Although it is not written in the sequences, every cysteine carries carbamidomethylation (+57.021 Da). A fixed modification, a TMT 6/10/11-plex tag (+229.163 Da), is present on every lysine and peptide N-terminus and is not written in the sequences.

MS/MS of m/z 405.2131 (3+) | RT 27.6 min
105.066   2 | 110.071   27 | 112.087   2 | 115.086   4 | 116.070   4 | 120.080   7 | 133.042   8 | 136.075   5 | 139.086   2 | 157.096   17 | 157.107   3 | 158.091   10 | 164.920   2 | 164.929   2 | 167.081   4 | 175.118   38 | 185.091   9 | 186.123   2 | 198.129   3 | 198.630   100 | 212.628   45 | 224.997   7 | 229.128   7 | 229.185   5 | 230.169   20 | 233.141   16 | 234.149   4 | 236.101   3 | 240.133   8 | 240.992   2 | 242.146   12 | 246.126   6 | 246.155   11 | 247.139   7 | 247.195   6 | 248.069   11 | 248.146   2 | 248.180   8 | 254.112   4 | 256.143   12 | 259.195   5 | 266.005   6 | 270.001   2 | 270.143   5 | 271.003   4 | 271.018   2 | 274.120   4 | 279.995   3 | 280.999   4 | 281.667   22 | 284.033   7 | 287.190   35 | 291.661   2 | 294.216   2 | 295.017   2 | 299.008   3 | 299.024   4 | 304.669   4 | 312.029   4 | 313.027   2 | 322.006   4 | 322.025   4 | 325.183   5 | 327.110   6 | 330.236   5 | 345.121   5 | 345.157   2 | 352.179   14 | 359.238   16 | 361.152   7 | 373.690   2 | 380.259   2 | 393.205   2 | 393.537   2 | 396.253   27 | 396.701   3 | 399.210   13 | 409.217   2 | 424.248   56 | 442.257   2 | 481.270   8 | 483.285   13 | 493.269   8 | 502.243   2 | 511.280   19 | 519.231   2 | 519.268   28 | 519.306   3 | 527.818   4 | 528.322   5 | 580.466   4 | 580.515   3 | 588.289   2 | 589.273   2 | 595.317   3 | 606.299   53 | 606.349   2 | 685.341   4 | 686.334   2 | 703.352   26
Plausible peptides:
1) GHSPSCLAR (99%)
Mods: only the fixed ones | Molecular formula: C47[13C]4H85N16[15N]O15S | Theoretical neutral mass: 1212.6236 Da | Intensity explained: 63% | Bonds covered: 8 of 8 | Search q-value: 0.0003 | Observed mass: 1212.617 Da
Peaks accounted for:
m/z 110.071: imm(H)
m/z 112.087: imm(R-17)
m/z 133.042: imm(C(cam))
m/z 157.096: SP-28 internal
m/z 157.107: y1-18
m/z 158.091: y1-17
m/z 167.081: SP-18 internal
m/z 175.118: y1
m/z 185.091: SP internal
m/z 212.628: b2^2+
m/z 229.128: y2-17
m/z 230.169: cleaved tag
m/z 246.126: CL-28 internal
m/z 246.155: y2
m/z 247.139: b3-18^2+
m/z 248.069: SC internal
m/z 256.143: b3^2+
m/z 259.195: a1
m/z 274.120: CL internal
m/z 287.190: b1
m/z 304.669: b4^2+
m/z 327.110: PSC-18 internal
m/z 345.121: PSC internal
m/z 345.157: CLA internal
m/z 352.179: y6^2+
m/z 359.238: y3
m/z 361.152: SCL internal
m/z 396.253: a2
m/z 399.210: prec-18^3+
m/z 424.248: b2
m/z 483.285: a3
m/z 493.269: b3-18
m/z 502.243: y4-17
m/z 511.280: b3
m/z 519.268: y4
m/z 588.289: y5-18
m/z 589.273: y5-17
m/z 606.299: y5
m/z 685.341: y6-18
m/z 703.352: y6

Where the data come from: In terms of species, the sample is from Mus musculus. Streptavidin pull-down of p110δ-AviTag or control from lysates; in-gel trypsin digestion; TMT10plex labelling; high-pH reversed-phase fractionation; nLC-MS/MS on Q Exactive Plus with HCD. The proteins underwent trypsin digestion. For these measurements the instrument was Q Exactive Plus and fragmentation was done by HCD.